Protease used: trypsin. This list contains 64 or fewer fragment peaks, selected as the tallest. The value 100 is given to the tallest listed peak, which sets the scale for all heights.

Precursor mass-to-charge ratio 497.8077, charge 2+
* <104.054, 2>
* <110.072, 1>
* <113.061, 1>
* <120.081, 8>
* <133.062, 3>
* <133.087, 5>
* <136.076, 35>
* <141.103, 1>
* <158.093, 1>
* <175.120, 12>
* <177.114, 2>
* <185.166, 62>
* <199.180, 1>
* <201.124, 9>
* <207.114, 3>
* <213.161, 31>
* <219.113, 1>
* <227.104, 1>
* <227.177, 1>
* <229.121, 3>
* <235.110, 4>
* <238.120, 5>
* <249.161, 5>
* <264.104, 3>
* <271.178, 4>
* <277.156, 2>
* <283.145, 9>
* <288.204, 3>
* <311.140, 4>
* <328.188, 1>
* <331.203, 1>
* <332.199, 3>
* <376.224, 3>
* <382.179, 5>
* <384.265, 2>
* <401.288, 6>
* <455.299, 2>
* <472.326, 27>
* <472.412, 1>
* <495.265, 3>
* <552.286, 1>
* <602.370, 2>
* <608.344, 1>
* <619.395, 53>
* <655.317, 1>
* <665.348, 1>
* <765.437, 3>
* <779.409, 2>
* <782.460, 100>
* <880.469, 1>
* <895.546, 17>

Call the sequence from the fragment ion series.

Precursor record: m/z 497.8077 | charge 2+ | neutral mass 993.601 Da.

Reading the y ions from the C-terminus, with water plus a proton (19.018) as the start:
y1 175.120: +156.102 = R
y2 288.204: +113.084 = L/I
y3 401.288: +113.084 = L/I
y4 472.326: +71.038 = A
y5 619.395: +147.069 = F
y6 782.460: +163.065 = Y
y7 895.546: +113.086 = L/I
The whole peptide (MH+) lies 99.06 above the last y ion, matching V

b series read N-terminus first; origin at a proton (1.007):
b2 213.161: +212.154 = perhaps L/I + V (order unknown)
b3 376.224: +163.063 = Y

The peptide in the match is VLYFALIR, at 993.601 Da by calculation. The mass differences alone cannot distinguish L from I.

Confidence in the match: 0.99
Peak annotations: imm(F) = 120.081; imm(Y) = 136.076; y1-NH3 = 158.093; y1 = 175.120; a2 = 185.166; internal LI-CO = 199.180; b2 = 213.161; internal FA = 219.113; internal LI = 227.177; internal LY-CO = 249.161; y2-NH3 = 271.178; internal LY = 277.156; internal YF-CO = 283.145; y2 = 288.204; internal YF = 311.140; internal FAL = 332.199; b3 = 376.224; internal YFA = 382.179; y3-NH3 = 384.265; y3 = 401.288; y4-NH3 = 455.299; y4 = 472.326; internal LYFA = 495.265; y5-NH3 = 602.370; y5 = 619.395; y6-NH3 = 765.437; y6 = 782.460; y7 = 895.546